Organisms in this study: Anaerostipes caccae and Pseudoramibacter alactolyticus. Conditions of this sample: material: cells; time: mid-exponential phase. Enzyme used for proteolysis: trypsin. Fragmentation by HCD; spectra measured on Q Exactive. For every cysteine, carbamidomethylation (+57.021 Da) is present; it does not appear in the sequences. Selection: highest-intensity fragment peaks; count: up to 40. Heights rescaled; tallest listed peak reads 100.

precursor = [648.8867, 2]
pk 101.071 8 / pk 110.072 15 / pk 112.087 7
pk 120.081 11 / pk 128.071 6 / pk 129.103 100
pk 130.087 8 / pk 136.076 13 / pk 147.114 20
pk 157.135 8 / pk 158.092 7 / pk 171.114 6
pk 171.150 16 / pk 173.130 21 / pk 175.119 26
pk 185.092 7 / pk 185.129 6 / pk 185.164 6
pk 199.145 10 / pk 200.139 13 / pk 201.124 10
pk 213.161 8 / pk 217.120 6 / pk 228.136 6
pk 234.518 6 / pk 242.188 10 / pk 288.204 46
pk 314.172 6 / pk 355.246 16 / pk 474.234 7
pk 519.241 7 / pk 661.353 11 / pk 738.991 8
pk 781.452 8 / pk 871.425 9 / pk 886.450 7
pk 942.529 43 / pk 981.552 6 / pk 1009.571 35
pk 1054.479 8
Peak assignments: 175.119 -> y1, 288.204 -> y2, 942.529 -> y8, 199.145 -> b2, 355.246 -> b3, 781.452 -> b7, 1009.571 -> b9, 158.092 -> y1-NH3, 171.150 -> a2, 112.087 -> immonium R-NH3
Suggested sequence: VVRPVTEVEIR (confidence 99%)
Formula: C57H101N17O17
Precursor mass error: +2.1 ppm
Intensity explained: 37%
From protein: Bacterial transferase hexapeptide repeat protein (ANACAC_00069, B0M942)
Residues: 128-138
Measured neutral mass: 1295.759 Da
Order not shown by the fragments: P4-E7, V8-E9